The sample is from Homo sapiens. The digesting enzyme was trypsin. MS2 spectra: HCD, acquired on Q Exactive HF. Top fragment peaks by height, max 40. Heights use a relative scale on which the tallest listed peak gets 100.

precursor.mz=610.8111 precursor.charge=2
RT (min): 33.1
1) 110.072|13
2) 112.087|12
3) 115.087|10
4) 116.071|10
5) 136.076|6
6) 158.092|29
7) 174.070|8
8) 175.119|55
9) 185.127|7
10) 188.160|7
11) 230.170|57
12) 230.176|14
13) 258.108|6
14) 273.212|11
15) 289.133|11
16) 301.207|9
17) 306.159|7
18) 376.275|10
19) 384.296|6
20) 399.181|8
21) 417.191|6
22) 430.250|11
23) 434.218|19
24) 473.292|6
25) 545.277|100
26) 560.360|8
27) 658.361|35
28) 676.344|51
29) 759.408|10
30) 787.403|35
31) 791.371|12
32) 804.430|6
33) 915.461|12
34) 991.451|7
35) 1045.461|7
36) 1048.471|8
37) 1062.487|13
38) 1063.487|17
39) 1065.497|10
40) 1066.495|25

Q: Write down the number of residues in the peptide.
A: The peptide is 8 residues long.

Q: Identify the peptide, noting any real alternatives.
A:
- [TMT6plex]-AEDIEQMR (confidence 0.99)

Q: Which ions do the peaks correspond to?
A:
112.087 → immonium R-NH3
158.092 → y1-NH3
175.119 → y1
230.170 → whole tag
258.108 → int. EQ
273.212 → a1
289.133 → y2-NH3
301.207 → b1
306.159 → y2
417.191 → y3-NH3
430.250 → b2
434.218 → y3
545.277 → b3
658.361 → b4
676.344 → y5
759.408 → a5
787.403 → b5
791.371 → y6
915.461 → b6

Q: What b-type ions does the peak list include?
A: b1, b2, b3, b4, b5 and b6.